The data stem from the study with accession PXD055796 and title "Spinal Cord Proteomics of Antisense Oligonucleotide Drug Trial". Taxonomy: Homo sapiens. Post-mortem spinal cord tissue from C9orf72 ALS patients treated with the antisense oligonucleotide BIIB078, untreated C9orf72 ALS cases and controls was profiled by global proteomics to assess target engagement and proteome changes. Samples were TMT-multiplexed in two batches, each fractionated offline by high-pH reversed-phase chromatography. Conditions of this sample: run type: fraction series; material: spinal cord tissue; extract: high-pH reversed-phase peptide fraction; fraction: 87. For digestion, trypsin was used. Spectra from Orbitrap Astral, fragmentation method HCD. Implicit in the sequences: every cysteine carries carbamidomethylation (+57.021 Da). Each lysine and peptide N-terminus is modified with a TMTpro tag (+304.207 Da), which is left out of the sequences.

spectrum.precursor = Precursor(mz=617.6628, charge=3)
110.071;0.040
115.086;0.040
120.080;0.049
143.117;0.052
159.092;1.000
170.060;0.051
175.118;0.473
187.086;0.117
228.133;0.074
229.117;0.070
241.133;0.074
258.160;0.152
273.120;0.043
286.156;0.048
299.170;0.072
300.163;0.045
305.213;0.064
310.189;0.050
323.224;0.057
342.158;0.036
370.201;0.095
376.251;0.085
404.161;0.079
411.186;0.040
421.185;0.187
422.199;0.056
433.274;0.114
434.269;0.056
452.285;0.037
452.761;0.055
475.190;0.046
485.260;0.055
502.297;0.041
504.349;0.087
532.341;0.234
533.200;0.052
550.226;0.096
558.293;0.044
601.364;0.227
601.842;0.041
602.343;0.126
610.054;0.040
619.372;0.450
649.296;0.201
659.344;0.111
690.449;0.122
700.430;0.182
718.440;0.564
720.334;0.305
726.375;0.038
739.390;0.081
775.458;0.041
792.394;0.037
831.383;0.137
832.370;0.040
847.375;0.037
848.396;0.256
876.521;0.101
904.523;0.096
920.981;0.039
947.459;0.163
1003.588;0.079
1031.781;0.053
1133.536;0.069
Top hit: AGVSVWVQAVEMDR (99%)
Mods: only the fixed ones
Molecular formula: C75[13C]7H132N20[15N]2O24S
Cleavages seen: 12 of 13
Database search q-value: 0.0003
Species: Homo sapiens
Measured neutral mass: 1849.967 Da
Residues whose order the peaks leave open: M12-D13
Marked peaks:
110.071;0.040 "n/a"
115.086;0.040 "n/a"
120.080;0.049 "n/a"
143.117;0.052 "n/a"
159.092;1.000 "W immonium"
170.060;0.051 "n/a"
175.118;0.473 "y1+"
187.086;0.117 "n/a"
228.133;0.074 "int VQ"
229.117;0.070 "int VE"
241.133;0.074 "n/a"
258.160;0.152 "int VW-CO"
273.120;0.043 "y2-NH3+"
286.156;0.048 "int VW"
299.170;0.072 "int VQA"
300.163;0.045 "n/a"
305.213;0.064 "whole tag"
310.189;0.050 "n/a"
323.224;0.057 "n/a"
342.158;0.036 "n/a"
370.201;0.095 "n/a"
376.251;0.085 "b1+"
404.161;0.079 "y3-NH3+"
411.186;0.040 "n/a"
421.185;0.187 "y3+"
422.199;0.056 "n/a"
433.274;0.114 "b2+"
434.269;0.056 "n/a"
452.285;0.037 "n/a"
452.761;0.055 "n/a"
475.190;0.046 "n/a"
485.260;0.055 "n/a"
502.297;0.041 "n/a"
504.349;0.087 "a3+"
532.341;0.234 "b3+"
533.200;0.052 "y4-NH3+"
550.226;0.096 "y4+"
558.293;0.044 "n/a"
601.364;0.227 "b4-H2O+"
601.842;0.041 "n/a"
602.343;0.126 "n/a"
610.054;0.040 "n/a"
619.372;0.450 "b4+"
649.296;0.201 "y5+"
659.344;0.111 "n/a"
690.449;0.122 "a5+"
700.430;0.182 "b5-H2O+"
718.440;0.564 "b5+"
720.334;0.305 "y6+"
726.375;0.038 "n/a"
739.390;0.081 "n/a"
775.458;0.041 "n/a"
792.394;0.037 "n/a"
831.383;0.137 "n/a"
832.370;0.040 "n/a"
847.375;0.037 "n/a"
848.396;0.256 "y7+"
876.521;0.101 "a6+"
904.523;0.096 "b6+"
920.981;0.039 "n/a"
947.459;0.163 "y8+"
1003.588;0.079 "b7+"
1031.781;0.053 "n/a"
1133.536;0.069 "y9+"